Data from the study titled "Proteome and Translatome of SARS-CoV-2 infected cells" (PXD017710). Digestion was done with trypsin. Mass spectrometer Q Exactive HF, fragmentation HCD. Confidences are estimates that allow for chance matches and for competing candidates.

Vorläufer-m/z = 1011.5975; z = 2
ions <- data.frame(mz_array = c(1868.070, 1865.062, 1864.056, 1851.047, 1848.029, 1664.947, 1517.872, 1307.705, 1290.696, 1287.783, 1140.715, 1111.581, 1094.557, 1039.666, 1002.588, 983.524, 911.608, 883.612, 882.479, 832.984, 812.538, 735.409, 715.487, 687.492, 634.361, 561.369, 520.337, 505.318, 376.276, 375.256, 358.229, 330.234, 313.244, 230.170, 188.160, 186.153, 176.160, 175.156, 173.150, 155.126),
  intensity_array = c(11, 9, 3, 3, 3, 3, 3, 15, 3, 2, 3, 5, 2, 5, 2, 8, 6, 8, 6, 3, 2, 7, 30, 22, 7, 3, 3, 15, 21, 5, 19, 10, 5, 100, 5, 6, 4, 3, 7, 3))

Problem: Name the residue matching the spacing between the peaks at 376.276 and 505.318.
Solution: Difference 129.042, in line with glutamate (E) (residue mass 129.043).

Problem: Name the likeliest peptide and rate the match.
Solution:
  (tmt)-QK(tmt)PVQTFTEEK(tmt) (almost certain)

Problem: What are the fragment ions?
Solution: 230.17 tag ion, 330.23 a1, 358.23 b1, 376.28 y1, 505.32 y2, 520.34 b5^2, 634.36 y3, 687.49 a2, 715.49 b2, 735.41 y4, 812.54 b3, 832.98 y10^2, 882.48 y5, 883.61 a4, 911.61 b4, 983.52 y6, 1002.59 prec-H2O^2, 1039.67 b5, 1094.56 y7-NH3, 1111.58 y7, 1140.72 b6, 1287.78 b7, 1307.71 y9, 1517.87 b9

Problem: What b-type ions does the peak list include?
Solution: b1, b2, b3, b4, b5, b6, b7 and b9.

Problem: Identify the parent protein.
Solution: Tropomodulin-3 (TMOD3, Q9NYL9), residues 102 to 112.

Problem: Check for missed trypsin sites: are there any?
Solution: No missed cleavages.

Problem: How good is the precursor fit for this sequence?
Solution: Error +1.9 ppm vs. calculated m/z 1011.5956.